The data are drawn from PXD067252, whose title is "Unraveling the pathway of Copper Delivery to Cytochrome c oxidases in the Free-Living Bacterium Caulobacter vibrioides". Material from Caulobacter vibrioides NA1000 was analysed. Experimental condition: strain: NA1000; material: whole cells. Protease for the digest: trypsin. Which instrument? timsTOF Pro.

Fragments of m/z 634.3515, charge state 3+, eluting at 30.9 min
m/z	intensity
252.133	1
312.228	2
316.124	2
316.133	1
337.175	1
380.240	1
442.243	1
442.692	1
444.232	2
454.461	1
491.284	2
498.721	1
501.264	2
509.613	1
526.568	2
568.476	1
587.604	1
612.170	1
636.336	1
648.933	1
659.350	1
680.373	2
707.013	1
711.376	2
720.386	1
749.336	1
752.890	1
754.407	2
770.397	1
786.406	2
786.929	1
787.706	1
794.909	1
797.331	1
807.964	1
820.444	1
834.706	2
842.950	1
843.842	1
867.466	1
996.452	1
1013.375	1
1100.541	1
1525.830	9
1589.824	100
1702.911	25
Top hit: VVIPAM[Oxidation]KPGATLTDVGSTK (90%)
Modifications: oxidation on M6 | Molecular formula: C83H145N21O27S | Calculated monoisotopic mass: 1900.0339 Da | Mass error: -0.7 ppm | Matched intensity: 76% | Taxon: Caulobacter vibrioides
Ion assignments: [(312.228, "b3"), (316.133, "int PAM[Oxidation]"), (444.232, "int PAM[Oxidation]K"), (491.284, "y5"), (711.376, "y14^2"), (786.406, "y16-H2O^2"), (820.444, "y8"), (842.950, "y17-H2O^2"), (1525.830, "y16-CH4SO"), (1589.824, "y16"), (1702.911, "y17")]